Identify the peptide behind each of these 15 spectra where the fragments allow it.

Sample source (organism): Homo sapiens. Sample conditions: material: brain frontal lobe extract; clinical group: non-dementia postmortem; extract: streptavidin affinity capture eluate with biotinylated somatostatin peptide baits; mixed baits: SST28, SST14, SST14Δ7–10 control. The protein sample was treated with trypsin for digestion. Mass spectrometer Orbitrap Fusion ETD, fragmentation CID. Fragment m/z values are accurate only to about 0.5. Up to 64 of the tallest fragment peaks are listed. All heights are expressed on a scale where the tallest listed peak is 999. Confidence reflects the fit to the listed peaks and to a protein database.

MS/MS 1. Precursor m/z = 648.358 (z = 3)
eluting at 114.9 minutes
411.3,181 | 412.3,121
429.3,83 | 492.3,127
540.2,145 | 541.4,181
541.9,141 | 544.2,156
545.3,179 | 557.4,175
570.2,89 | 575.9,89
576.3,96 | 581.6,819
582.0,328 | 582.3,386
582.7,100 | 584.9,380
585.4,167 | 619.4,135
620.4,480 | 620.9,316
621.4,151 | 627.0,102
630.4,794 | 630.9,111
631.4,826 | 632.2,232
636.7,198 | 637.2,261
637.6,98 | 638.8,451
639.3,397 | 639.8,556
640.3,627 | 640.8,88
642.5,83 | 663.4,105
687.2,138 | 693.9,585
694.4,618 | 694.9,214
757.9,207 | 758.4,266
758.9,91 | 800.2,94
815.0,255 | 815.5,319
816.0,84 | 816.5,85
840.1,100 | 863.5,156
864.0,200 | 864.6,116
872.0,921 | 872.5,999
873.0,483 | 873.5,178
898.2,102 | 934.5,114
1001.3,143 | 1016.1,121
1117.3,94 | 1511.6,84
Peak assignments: {"y5": 934.5, "y6^2 +F": 541.4, "y7^2 +S": 584.9, "y8^2 +A": 620.4, "y9^2 +F": 693.9, "y10^2 +Q": 757.9, "y11^2 +N": 815.0, "y12^2 +N": 872.5, "y12^3": 581.6, "b4": 429.3, "b5 +Q": 557.4, "b5-NH3": 540.2, "b6-NH3": 687.2, "b4-H2O or y4^2": 411.3, "b11^2 or y13^3": 619.4, "precursor-H2O^3": 642.5}
Candidate peptides:
1. SLNNQFASFIDK[iTRAQ8plex]VR (0.99)
Mods: an iTRAQ 8-plex tag on K12
Chemical formula: C80[13C]7H139N24[15N]O25
Backbone bonds with an ion: 8 of 13

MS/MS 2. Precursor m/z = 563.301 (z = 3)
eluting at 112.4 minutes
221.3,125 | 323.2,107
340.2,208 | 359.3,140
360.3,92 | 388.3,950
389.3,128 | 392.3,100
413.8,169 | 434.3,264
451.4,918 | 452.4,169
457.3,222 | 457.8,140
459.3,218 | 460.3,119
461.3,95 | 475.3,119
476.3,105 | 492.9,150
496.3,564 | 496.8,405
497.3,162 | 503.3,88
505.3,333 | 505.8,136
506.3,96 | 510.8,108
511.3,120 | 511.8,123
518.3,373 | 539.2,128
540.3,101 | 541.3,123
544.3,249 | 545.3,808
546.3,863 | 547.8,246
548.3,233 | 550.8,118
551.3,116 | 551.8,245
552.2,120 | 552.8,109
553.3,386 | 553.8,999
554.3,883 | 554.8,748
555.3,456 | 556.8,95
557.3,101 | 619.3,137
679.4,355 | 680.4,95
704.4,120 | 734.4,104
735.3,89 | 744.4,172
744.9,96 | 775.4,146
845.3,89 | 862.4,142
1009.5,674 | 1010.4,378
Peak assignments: {"y1 +K[iTRAQ8plex]": 451.4, "y3 +ID": 679.4, "y3^2": 340.2, "y5^2 +SF": 457.3, "y6^2 +A": 492.9, "y10^2": 744.4, "b6": 704.4, "b7 +A": 775.4, "b7^2": 388.3, "b8 +S": 862.4, "b9 +F": 1009.5, "b9^2": 505.3, "b11^2 +ID": 619.3, "y1-NH3": 434.3, "y2-H2O": 548.3, "b5-H2O": 539.2, "b9-H2O^2": 496.3, "y1 M+1": 452.4, "y3 M+1": 680.4, "b9 M+1": 1010.4}
Candidate peptides:
1. SLNNQFASFIDK[iTRAQ8plex] (0.99)
Mods: an iTRAQ 8-plex tag on K12
Chemical formula: C69[13C]7H118N19[15N]O23
Backbone bonds with an ion: 6 of 11

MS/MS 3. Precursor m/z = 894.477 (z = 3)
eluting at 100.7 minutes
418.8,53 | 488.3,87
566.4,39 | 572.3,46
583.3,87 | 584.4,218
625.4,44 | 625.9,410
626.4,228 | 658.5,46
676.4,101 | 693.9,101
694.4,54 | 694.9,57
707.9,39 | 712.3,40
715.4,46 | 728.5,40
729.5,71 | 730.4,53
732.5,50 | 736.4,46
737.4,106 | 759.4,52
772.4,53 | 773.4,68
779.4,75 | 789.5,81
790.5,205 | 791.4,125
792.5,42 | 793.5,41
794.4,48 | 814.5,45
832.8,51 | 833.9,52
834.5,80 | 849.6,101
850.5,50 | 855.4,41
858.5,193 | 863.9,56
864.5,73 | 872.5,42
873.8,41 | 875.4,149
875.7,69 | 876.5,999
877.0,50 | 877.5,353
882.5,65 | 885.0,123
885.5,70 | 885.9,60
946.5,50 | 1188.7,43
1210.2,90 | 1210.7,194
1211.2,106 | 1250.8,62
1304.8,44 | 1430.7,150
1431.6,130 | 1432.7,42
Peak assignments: no assignments
Candidate peptides: unknown

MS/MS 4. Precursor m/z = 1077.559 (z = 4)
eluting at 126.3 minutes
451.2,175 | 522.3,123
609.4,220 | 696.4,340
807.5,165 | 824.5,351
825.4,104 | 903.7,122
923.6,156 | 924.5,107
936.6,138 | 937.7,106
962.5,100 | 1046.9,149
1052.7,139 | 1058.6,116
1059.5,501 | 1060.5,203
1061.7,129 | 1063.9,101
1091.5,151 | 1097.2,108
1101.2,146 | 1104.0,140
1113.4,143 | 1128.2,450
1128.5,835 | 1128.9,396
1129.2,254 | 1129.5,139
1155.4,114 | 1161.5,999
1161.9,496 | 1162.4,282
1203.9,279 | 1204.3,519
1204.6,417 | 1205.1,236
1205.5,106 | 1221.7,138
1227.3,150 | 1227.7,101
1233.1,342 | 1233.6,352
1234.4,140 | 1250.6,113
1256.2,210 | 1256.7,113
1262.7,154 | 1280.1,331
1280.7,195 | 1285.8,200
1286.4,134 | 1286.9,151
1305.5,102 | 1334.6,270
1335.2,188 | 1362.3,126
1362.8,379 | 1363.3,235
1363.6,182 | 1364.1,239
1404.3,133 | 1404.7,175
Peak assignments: {"y1 +K[iTRAQ8plex]": 451.2, "y2 +A": 522.3, "y3 +S": 609.4, "y4 +S": 696.4, "y5 +Q": 824.5, "y6 +V": 923.6, "y7 +E": 1052.7, "y23^2": 1404.3, "b13^2": 1101.2, "b24^3": 1128.5, "b25^3 +V": 1161.9, "b26^3 +Q": 1204.3, "b27^3 +S": 1233.6, "y5-NH3": 807.5, "y5 M+1": 825.4, "y6 M+1": 924.5}
Candidate peptides:
1. [iTRAQ8plex]-K[iTRAQ8plex]DIENQYETQ[Deamidated]ITQIEHEVSSSGQEVQSSAK[iTRAQ8plex] selected as M+1 (0.75)
2. [iTRAQ8plex]-K[iTRAQ8plex]DIENQYETQITQIEHEVSSSGQ[Deamidated]EVQSSAK[iTRAQ8plex] selected as M+1 (0.10)
3. other (0.15)

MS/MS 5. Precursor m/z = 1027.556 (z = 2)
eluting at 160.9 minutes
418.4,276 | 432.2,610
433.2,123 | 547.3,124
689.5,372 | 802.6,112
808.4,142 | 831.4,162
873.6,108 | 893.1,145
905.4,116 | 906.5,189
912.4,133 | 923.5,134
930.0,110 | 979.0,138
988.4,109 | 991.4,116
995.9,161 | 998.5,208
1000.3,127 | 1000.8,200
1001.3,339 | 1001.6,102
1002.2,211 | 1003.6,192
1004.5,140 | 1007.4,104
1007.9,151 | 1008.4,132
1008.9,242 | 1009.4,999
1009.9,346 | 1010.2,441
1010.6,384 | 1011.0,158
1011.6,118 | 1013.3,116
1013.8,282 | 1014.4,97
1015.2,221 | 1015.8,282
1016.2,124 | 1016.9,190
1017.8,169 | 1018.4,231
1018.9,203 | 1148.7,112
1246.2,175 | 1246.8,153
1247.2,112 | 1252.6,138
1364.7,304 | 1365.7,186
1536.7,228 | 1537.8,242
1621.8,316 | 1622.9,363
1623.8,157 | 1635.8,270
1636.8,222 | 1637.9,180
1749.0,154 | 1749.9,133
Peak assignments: {"y4": 432.2, "y5 +N[Deamidated]": 547.3, "y8 +MVQ": 905.4, "y12": 1364.7, "y14 +GD": 1536.7, "y15 +V": 1635.8, "b1 +[iTRAQ8plex]-I": 418.4, "b4 +VGD": 689.5, "b5 +L": 802.6, "b6 +A": 873.6, "b7 +Q": 1001.6, "b8 +F": 1148.7, "b12": 1621.8, "y4 M+1": 433.2, "y12 M+1": 1365.7, "y14 M+1": 1537.8, "b12 M+1": 1622.9, "y15 M+1": 1636.8}
Candidate peptides:
1. [iTRAQ8plex]-IVGDLAQFMVQN[Deamidated]GLSR selected as M+1 (0.80)
2. [iTRAQ8plex]-IVGDLAQFMVQ[Deamidated]N[Deamidated]GLSR (0.10)
A deamidated peptide is hard to tell from a heavier isotope of the unmodified one.

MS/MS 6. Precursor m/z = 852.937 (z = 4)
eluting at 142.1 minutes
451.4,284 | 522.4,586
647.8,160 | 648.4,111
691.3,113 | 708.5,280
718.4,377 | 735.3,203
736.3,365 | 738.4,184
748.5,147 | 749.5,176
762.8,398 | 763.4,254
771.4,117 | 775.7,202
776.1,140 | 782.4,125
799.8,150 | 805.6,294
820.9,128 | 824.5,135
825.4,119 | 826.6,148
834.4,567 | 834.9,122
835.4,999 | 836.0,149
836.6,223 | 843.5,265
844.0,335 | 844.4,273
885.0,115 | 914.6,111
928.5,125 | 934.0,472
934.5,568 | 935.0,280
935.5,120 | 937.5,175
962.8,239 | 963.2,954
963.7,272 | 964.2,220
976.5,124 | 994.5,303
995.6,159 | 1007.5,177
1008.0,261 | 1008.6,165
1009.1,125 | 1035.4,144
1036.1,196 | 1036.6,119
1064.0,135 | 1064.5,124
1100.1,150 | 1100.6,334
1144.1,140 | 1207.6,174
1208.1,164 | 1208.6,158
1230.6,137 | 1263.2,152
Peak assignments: {"y1 +K[iTRAQ8plex]": 451.4, "y2 +A": 522.4, "y3 +W": 708.5, "y5 +N[Deamidated]N": 937.5, "y6 +G": 994.5, "y13^2": 820.9, "y20^3": 844.4, "b9^2": 648.4, "b13^2": 885.0, "b14^2 +V": 934.5, "b15^2 +F": 1008.0, "b17^2 +GQ": 1100.6, "b18^2 +S": 1144.1, "b20^2 +GA": 1208.1, "y6 M+1": 995.6}
Candidate peptides:
1. [iTRAQ8plex]-SGPFGQ[Deamidated]IFRPDNFVFGQSGAGN[Deamidated]NWAK[iTRAQ8plex] (0.20)
2. [iTRAQ8plex]-SGPFGQ[Deamidated]IFRPDNFVFGQSGAGNN[Deamidated]WAK[iTRAQ8plex] (0.20)
3. [iTRAQ8plex]-SGPFGQIFRPDN[Deamidated]FVFGQSGAGN[Deamidated]NWAK[iTRAQ8plex] (0.15)
4. [iTRAQ8plex]-SGPFGQIFRPDN[Deamidated]FVFGQSGAGNN[Deamidated]WAK[iTRAQ8plex] (0.15)
5. other (0.30)
The doubt is over which residue is modified.

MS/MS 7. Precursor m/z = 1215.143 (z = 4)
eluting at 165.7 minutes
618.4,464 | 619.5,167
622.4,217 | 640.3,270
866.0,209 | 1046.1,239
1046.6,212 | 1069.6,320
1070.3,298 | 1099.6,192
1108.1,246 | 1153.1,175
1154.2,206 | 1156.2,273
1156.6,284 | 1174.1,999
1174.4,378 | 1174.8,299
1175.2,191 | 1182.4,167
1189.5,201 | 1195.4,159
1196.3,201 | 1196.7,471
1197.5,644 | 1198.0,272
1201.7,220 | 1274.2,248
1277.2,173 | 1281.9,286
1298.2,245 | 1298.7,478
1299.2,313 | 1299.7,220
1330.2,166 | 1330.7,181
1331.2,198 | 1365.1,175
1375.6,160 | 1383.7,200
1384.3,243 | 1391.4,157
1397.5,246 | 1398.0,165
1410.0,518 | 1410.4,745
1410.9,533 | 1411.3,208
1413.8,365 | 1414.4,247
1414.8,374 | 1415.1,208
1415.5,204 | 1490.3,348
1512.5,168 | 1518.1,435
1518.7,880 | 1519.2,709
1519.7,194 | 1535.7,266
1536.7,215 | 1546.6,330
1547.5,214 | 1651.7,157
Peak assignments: {"y5": 618.4, "y16^2": 1046.1, "y18^2 +VD": 1153.1, "y21^2 +DQI": 1331.2, "y23^3 +LK[iTRAQ8plex]": 1069.6, "y24^3 +D": 1108.1, "b11": 1651.7, "b14^2 +LK[iTRAQ8plex]D": 1156.6, "b16^2 +QI": 1277.2, "b18^2 +VD": 1384.3, "b29^3": 1414.4, "b31^3 +ID": 1490.3, "b7-H2O": 1189.5, "b10-H2O": 1518.7, "y5 M+1": 619.5}
Candidate peptides:
1. [iTRAQ8plex]-N[Deamidated]YSPYYNTIDDLK[iTRAQ8plex]DQIVDLTVGNNK[iTRAQ8plex]TLLDIDNTR (0.25)
2. [iTRAQ8plex]-NYSPYYN[Deamidated]TIDDLK[iTRAQ8plex]DQIVDLTVGNNK[iTRAQ8plex]TLLDIDNTR (0.20)
3. [iTRAQ8plex]-NYSPYYNTIDDLK[iTRAQ8plex]DQIVDLTVGNNK[iTRAQ8plex]TLLDIDNTR selected as M+1 (0.15)
4. other (0.40)

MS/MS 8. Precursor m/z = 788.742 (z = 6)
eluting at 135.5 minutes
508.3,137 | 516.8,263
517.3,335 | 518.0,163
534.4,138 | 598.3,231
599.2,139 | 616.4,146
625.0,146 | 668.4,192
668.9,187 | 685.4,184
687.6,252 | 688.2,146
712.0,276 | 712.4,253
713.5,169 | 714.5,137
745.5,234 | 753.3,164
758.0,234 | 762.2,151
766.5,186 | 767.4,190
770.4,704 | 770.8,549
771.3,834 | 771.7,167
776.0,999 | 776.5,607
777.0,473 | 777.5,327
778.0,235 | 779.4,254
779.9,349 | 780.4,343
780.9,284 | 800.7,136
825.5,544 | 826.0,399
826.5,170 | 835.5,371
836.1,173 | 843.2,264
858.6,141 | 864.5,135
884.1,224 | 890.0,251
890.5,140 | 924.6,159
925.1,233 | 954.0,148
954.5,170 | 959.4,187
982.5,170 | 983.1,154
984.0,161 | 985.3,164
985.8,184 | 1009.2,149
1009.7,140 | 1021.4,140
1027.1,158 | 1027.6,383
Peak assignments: {"y4": 517.3, "y5 +V": 616.4, "y6 +E": 745.5, "y12^2": 825.5, "b18^3": 835.5, "b7^2 or y5-H2O": 598.3}
Candidate peptides:
1. K[iTRAQ8plex]DIENQYETQITQIEHEVSSSGQEVQSSAK[iTRAQ8plex]EVTQLR (0.60)
2. [iTRAQ8plex]-KDIENQYETQITQIEHEVSSSGQEVQSSAK[iTRAQ8plex]EVTQLR (0.35)
The doubt is over which residue is modified.

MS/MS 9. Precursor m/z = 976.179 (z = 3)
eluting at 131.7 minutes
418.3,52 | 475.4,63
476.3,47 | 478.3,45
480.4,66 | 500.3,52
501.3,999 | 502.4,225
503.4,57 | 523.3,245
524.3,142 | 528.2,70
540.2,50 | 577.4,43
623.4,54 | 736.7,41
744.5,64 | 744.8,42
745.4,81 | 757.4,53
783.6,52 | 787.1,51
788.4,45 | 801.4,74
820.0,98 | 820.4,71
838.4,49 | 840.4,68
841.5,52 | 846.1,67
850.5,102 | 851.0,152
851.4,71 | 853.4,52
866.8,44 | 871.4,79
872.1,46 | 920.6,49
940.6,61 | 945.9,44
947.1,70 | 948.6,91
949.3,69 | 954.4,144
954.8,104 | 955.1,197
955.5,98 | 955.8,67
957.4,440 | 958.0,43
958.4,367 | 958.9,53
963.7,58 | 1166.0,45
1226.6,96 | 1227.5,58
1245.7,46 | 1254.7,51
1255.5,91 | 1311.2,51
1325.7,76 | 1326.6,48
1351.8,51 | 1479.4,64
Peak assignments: {"y5": 577.4, "y8 +SGV": 820.4, "y12": 1226.6, "y13 +V": 1325.7, "y16^2 +N[Deamidated]HL": 846.1, "y24^2": 1255.5, "b1 +[iTRAQ8plex]-L": 418.3, "b10": 1351.8, "b11^2 +H": 745.4, "b12^2 +L": 801.4, "b13^2 +V": 851.0, "y12 M+1": 1227.5, "y13 M+1": 1326.6}
Candidate peptides:
1. [iTRAQ8plex]-LATPTYGDLN[Deamidated]HLVSATM[Oxidation]SGVTTSLR (0.65)
2. other (0.35)

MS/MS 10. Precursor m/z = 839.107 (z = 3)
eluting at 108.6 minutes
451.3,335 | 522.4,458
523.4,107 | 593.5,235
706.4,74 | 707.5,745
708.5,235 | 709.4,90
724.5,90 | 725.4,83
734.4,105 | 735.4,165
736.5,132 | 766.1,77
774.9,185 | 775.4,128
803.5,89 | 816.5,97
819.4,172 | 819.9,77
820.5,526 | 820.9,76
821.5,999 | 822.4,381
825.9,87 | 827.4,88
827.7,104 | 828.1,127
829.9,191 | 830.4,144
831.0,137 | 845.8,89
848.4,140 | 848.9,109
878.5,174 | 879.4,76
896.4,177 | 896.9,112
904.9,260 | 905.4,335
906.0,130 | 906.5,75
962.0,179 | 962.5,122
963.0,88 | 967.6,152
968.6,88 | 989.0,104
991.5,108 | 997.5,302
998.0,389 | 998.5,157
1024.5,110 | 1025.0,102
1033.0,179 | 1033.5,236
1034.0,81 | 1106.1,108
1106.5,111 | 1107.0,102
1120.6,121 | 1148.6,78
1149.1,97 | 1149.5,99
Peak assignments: {"y1 +K[iTRAQ8plex]": 451.3, "y2 +A": 522.4, "y3 +A": 593.5, "y4 +N": 707.5, "y5 +I": 820.5, "y6 +F": 967.6, "y12^2": 819.4, "b8": 878.5, "b9 +L": 991.5, "b10 +E": 1120.6, "b14^2": 774.9, "b15^2 +F": 848.4, "b16^2 +I": 905.4, "b17^2 +N": 962.0, "b18^2 +A": 997.5, "b19^2 +A": 1033.0, "y5-NH3": 803.5, "b14-H2O^2": 766.1, "y2 M+1": 523.4, "y4 M+1": 708.5, "b8 M+1": 879.4, "y6 M+1": 968.6}
Candidate peptides:
1. LGEHNIDVLEGNEQFINAAK[iTRAQ8plex] (0.90)
Mods: an iTRAQ 8-plex tag on K20
Chemical formula: C103[13C]7H175N30[15N]O36
Backbone bonds with an ion: 9 of 19

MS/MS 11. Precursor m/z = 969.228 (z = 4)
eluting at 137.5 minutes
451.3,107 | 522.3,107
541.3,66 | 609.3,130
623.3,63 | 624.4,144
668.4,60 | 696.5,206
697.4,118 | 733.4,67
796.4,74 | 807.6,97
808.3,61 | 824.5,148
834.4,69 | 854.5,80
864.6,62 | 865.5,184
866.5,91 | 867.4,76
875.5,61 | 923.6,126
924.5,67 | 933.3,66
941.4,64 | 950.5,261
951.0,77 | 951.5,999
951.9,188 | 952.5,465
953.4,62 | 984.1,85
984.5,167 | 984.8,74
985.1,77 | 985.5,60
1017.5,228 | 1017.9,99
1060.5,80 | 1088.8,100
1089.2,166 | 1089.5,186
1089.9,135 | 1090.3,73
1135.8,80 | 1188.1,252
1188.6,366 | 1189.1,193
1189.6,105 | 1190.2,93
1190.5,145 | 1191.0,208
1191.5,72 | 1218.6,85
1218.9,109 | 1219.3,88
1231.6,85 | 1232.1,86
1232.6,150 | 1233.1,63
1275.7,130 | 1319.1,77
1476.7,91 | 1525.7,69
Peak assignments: {"y1 +K[iTRAQ8plex]": 451.3, "y2 +A": 522.3, "y3 +S": 609.3, "y4 +S": 696.5, "y5 +Q": 824.5, "y6 +V": 923.6, "b17^2": 1188.6, "b18^2 +S": 1232.6, "b19^2 +S": 1275.7, "b20^2 +S": 1319.1, "b24^2": 1525.7, "y5-NH3": 807.6, "y4 M+1": 697.4, "y6 M+1": 924.5}
Candidate peptides:
1. [iTRAQ8plex]-DIEN[Deamidated]QYETQITQIEHEVSSSGQEVQSSAK[iTRAQ8plex] (0.30)
2. [iTRAQ8plex]-DIENQYETQ[Deamidated]ITQIEHEVSSSGQEVQSSAK[iTRAQ8plex] (0.20)
3. [iTRAQ8plex]-DIENQ[Deamidated]YETQITQIEHEVSSSGQEVQSSAK[iTRAQ8plex] (0.15)
4. [iTRAQ8plex]-DIENQYETQITQ[Deamidated]IEHEVSSSGQEVQSSAK[iTRAQ8plex] (0.15)
5. other (0.20)
The doubt is over which residue is modified.

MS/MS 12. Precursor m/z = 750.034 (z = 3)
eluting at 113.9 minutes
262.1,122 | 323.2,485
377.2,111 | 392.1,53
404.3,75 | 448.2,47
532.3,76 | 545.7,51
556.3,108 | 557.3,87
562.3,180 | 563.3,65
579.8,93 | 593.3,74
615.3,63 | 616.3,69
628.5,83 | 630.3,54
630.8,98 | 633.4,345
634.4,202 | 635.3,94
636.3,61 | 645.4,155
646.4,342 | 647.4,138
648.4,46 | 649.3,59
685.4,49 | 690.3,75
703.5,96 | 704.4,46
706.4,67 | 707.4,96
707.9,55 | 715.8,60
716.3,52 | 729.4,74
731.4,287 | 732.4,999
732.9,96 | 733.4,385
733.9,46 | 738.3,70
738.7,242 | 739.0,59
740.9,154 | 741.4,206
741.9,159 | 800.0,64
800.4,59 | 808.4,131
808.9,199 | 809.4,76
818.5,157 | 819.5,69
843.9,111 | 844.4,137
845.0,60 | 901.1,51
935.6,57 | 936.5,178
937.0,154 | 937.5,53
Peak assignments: {"y2 +SR": 262.1, "y3 +N[Deamidated]": 377.2, "y4 +A": 448.2, "y5 +N": 562.3, "y6 +A": 633.4, "y10^2": 545.7, "y13^2 +PNE": 715.8, "b1 +[iTRAQ8plex]-V": 404.3, "b3 +WL": 703.5, "b4 +D": 818.5, "b8^2": 630.8, "b11^2 +NEI": 808.9, "b12^2 +A": 844.4, "b13^2 +N": 901.1, "b14^2 +A": 936.5, "y6-H2O": 615.3, "y6-NH3": 616.3, "y7-NH3": 729.4, "y5 M+1": 563.3, "b3 M+1": 704.4, "b4 M+1": 819.5}
Candidate peptides:
1. [iTRAQ8plex]-VWLDPNETNEIANAN[Deamidated]SR (0.85)
2. other (0.15)
Mods: an iTRAQ 8-plex tag on the N-terminus and deamidation on N15
Chemical formula: C89[13C]7H150N27[15N]O34
Backbone bonds with an ion: 10 of 16

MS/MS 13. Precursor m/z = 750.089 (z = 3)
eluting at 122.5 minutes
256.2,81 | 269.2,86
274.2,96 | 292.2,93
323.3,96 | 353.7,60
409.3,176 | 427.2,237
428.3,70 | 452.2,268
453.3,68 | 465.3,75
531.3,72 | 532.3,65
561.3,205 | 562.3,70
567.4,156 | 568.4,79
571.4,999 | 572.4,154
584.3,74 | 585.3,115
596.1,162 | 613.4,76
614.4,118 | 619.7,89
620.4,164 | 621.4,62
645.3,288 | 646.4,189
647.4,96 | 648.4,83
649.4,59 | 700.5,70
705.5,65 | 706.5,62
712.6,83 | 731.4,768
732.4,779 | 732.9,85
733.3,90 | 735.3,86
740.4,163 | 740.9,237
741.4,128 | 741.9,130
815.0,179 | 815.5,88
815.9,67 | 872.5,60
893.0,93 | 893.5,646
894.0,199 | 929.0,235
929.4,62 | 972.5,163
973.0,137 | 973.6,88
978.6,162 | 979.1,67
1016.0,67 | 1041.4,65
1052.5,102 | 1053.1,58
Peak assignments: {"y2 +VR": 274.2, "y3^2 +K[iTRAQ8plex]": 353.7, "y7^2": 585.3, "y8^2 +A": 620.4, "y11^2 +NQ[Deamidated]F": 815.5, "y12^2 +N": 872.5, "y13^2 +L": 929.0, "b8^2": 584.3, "y2-H2O": 256.2, "b12-H2O^2": 979.1}
Candidate peptides:
1. [iTRAQ8plex]-SLNNQ[Deamidated]FASFIDK[iTRAQ8plex]VR (0.30)
2. [iTRAQ8plex]-SLN[Deamidated]NQFASFIDK[iTRAQ8plex]VR (0.15)
3. [iTRAQ8plex]-SLNN[Deamidated]QFASFIDK[iTRAQ8plex]VR (0.05)
4. other (0.50)
The doubt is over which residue is modified.

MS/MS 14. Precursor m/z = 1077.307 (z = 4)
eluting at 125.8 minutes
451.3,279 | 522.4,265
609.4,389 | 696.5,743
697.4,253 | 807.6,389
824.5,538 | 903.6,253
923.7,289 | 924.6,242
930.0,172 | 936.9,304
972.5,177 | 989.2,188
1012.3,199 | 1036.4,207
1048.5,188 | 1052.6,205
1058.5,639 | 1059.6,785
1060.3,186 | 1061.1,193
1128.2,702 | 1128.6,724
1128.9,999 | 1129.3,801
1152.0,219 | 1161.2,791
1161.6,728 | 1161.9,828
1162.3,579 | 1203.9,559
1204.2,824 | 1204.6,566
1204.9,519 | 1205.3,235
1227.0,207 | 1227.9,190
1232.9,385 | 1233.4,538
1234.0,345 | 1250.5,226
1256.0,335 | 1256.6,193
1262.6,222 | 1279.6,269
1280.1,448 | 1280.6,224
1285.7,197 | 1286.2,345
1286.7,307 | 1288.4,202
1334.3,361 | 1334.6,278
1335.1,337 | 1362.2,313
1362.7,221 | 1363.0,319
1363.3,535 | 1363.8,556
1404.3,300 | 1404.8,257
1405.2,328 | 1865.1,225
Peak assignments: {"y1 +K[iTRAQ8plex]": 451.3, "y2 +A": 522.4, "y3 +S": 609.4, "y4 +S": 696.5, "y5 +Q": 824.5, "y6 +V": 923.7, "y7 +E": 1052.6, "y28^3": 1152.0, "b10^2": 930.0, "b17^3": 903.6, "b24^3": 1128.6, "b25^3 +V": 1161.6, "b26^3 +Q": 1204.2, "b29^3 +SSA": 1285.7, "y4 M+1": 697.4}
Candidate peptides:
1. [iTRAQ8plex]-K[iTRAQ8plex]DIENQYETQITQIEHEVSSSGQEVQSSAK[iTRAQ8plex] selected as M+1 (0.45)
2. [iTRAQ8plex]-K[iTRAQ8plex]DIENQYETQ[Deamidated]ITQIEHEVSSSGQEVQSSAK[iTRAQ8plex] (0.10)
3. [iTRAQ8plex]-K[iTRAQ8plex]DIEN[Deamidated]QYETQITQIEHEVSSSGQEVQSSAK[iTRAQ8plex] (0.10)
4. [iTRAQ8plex]-K[iTRAQ8plex]DIENQYETQITQ[Deamidated]IEHEVSSSGQEVQSSAK[iTRAQ8plex] (0.10)
5. other (0.25)

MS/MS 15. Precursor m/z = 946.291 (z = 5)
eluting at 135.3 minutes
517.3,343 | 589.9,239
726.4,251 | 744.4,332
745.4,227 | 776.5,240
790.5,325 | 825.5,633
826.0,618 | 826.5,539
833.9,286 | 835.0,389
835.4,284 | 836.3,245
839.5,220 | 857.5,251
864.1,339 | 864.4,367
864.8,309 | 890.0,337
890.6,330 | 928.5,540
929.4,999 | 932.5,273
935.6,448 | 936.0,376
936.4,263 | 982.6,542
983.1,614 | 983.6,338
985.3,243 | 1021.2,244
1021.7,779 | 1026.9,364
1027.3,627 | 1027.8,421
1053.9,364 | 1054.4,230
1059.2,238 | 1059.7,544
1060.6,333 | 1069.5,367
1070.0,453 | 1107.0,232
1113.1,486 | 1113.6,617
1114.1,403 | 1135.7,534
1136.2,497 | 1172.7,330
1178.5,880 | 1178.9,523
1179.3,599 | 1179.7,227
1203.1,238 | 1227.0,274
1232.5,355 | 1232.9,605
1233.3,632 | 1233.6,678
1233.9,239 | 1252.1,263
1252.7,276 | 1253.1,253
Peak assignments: {"y4": 517.3, "y18^2": 1113.1, "y26^3": 1059.2, "y30^3": 1232.9, "b4": 790.5, "b11^2": 833.9, "b17^2": 1203.1, "b18^2 +V": 1252.1, "b18^3": 835.4, "y21^3 or b19^3": 864.4, "b15^2 or y17^2": 1069.5}
Candidate peptides:
1. K[iTRAQ8plex]DIENQYETQITQIEHEVSSSGQEVQSSAK[iTRAQ8plex]EVTQLR (0.90)
Mods: an iTRAQ 8-plex tag on K1 and an iTRAQ 8-plex tag on K30
Chemical formula: C186[13C]14H328N56[15N]2O73
Backbone bonds with an ion: 7 of 35